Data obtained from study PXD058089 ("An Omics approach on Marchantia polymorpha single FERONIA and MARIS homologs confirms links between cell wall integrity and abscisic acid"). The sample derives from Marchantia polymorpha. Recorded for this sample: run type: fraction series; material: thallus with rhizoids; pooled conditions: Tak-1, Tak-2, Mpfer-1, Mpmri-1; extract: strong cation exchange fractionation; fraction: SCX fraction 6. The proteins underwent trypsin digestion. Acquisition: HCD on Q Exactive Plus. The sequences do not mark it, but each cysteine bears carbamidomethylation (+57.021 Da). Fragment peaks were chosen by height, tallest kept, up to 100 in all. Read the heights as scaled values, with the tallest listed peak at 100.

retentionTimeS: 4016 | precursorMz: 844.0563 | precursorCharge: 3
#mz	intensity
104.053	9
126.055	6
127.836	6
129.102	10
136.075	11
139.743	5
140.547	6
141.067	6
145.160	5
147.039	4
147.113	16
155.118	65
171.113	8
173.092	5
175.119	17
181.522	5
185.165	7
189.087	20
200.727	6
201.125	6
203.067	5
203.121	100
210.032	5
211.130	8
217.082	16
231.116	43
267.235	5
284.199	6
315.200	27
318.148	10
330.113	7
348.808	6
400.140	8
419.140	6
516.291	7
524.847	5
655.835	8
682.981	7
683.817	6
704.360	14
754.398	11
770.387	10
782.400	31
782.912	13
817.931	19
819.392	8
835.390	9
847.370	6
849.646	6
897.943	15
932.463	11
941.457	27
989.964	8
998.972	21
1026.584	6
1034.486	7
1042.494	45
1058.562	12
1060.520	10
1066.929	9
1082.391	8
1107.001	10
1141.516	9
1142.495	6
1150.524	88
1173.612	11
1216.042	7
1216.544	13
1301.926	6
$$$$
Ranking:
1. VMSESDSCAGPVHLQLDTSNSPAK (99%)
Mods: only the fixed ones
Monoisotopic mass: 2529.1476 Da
Error: -0.2 ppm
Intensity explained: 64%
Bond coverage: 17 of 23
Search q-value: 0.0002
Observed mass: 2529.147 Da
Order not fixed by the main ion series: G10-V12, T18-S21, P22-A23
Peak labels:
m/z 104.053: imm M
m/z 129.102: y1-H2O
m/z 147.113: y1
m/z 189.087: TS internal
m/z 201.125: y2-NH3
m/z 203.067: SD internal
m/z 203.121: a2
m/z 217.082: SE internal
m/z 231.116: b2
m/z 315.200: y3
m/z 318.148: b3
m/z 419.140: SESD internal
m/z 655.835: y12²⁺
m/z 704.360: y7
m/z 782.400: y15²⁺
m/z 817.931: y16²⁺
m/z 819.392: y8
m/z 897.943: y17²⁺
m/z 932.463: y9
m/z 941.457: y18²⁺
m/z 989.964: y19-H2O²⁺
m/z 998.972: y19²⁺
m/z 1042.494: y20²⁺
m/z 1060.520: y10
m/z 1107.001: y21²⁺
m/z 1141.516: y22-H2O²⁺
m/z 1150.524: y22²⁺
m/z 1173.612: y11
m/z 1216.042: y23²⁺
m/z 1216.544: y23²⁺ isotope